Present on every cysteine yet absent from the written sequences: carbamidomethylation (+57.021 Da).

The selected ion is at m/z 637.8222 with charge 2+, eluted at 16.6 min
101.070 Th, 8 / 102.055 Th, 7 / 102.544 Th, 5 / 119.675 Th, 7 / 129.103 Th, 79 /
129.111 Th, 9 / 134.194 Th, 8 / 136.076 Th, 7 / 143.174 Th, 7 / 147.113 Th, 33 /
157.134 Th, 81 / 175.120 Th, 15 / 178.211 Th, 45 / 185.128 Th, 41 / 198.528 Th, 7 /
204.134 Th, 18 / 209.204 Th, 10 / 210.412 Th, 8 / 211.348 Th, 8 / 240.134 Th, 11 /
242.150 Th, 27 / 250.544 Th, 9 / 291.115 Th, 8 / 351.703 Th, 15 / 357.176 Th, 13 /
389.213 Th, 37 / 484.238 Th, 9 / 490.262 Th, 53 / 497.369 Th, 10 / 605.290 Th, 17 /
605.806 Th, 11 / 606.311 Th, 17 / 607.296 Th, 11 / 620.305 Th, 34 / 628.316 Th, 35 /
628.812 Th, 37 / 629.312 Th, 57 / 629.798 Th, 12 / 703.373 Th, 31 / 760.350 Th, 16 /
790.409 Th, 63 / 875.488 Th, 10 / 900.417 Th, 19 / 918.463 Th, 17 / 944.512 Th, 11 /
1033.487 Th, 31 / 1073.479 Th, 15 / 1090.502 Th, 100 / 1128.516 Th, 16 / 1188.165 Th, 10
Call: ALGDQSNVTGQGK
Confidence: very strong
Alternatives: nothing close
Modifications: none
Elemental formula: C51H87N17O21
Calculated mass: 1273.6262 Da
Share of listed intensity explained: 65%
Backbone bonds with an ion: 9 of 12
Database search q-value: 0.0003
Measured neutral mass: 1273.630 Da
Order taken from the database: A1-L2, N7-V8, G10-Q11
Fragment assignments: 101.070 immonium Q, 129.103 y1-18, 147.113 y1, 157.134 a2, 185.128 b2, 204.134 y2, 242.150 b3, 357.176 b4, 389.213 y4, 490.262 y5, 628.812 precursor-18^2, 629.312 precursor-17^2, 703.373 y7, 790.409 y8, 918.463 y9, 1033.487 y10, 1073.479 y11-17, 1090.502 y11, 1128.516 b12

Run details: The sample: run type: standard; material: synthetic tryptic peptide pool. The spectra come from Orbitrap Fusion ETD, and fragmentation was by HCD. The peptides are synthetic standards.